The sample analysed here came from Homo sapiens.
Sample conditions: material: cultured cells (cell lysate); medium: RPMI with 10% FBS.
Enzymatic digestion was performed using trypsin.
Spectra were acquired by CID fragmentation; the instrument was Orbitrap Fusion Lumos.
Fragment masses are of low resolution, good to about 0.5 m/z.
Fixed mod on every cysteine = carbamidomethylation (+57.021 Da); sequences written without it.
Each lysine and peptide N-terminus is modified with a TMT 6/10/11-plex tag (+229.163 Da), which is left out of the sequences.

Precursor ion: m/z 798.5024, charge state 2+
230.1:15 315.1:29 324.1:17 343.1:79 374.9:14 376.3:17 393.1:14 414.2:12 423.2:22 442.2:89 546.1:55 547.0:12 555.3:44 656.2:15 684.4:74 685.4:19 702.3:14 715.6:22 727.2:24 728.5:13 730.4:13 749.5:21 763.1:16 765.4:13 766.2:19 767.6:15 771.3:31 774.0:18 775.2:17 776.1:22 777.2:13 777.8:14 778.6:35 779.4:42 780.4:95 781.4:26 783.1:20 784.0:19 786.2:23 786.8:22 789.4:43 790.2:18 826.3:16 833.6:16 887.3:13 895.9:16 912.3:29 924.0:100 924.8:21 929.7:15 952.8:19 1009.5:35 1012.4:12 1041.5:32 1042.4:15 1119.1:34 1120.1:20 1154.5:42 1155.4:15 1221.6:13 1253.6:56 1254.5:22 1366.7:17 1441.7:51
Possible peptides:
* LVLEDPLLVSLR | 0.99
Mass error: +2.6 ppm
Bond coverage: 6 of 11
Species: Homo sapiens
Stretches of unproven order: D5-L7, L8-V9, S10-R12
Fragment matches:
- b2, 442.2
- b1, 343.1
- b4, 684.4
- y11, 1253.6
- b3, 555.3
- precursor-H2O++, 789.4
- y10, 1154.5
- b7, 1009.5
- y9, 1041.5
- a5, 771.3
- y8, 912.3
- a1, 315.1
- y11 13C, 1254.5
- b4 13C, 685.4
- y10 13C, 1155.4
- y9 13C, 1042.4
- b9, 1221.6
- a2, 414.2